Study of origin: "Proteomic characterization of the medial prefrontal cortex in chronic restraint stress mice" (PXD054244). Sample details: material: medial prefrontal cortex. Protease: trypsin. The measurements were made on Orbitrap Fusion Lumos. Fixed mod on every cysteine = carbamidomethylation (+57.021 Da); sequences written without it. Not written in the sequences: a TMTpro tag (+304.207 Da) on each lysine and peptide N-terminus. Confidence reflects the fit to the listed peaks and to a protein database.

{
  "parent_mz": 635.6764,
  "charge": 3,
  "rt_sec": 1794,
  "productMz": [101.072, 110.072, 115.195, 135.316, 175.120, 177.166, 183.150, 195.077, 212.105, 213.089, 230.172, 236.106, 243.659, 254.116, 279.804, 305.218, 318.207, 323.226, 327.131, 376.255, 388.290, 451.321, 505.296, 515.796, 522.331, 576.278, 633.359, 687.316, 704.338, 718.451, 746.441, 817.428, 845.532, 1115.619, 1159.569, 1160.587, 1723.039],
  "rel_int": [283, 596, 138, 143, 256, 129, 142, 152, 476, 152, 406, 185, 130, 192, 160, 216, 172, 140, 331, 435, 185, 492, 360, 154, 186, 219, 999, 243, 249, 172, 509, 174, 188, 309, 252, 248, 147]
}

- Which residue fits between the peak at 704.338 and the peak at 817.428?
  The spacing of 113.090 matches leucine or isoleucine (L/I), whose residue mass is 113.084.

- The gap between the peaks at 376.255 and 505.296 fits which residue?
  The gap is 129.041, which matches glutamate (E), residue mass 129.043.

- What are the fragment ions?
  {"immonium Q": 101.072, "y1": 175.120, "tag ion": 305.218, "b1": 376.255, "b2": 505.296, "y5": 576.278, "b3": 633.359, "y6-NH3": 687.316, "y6": 704.338, "a4": 718.451, "b4": 746.441, "y7": 817.428, "y11": 1159.569}

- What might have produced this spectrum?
  AEQLPSSALQGSEQR [0.99]

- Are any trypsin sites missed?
  None were missed.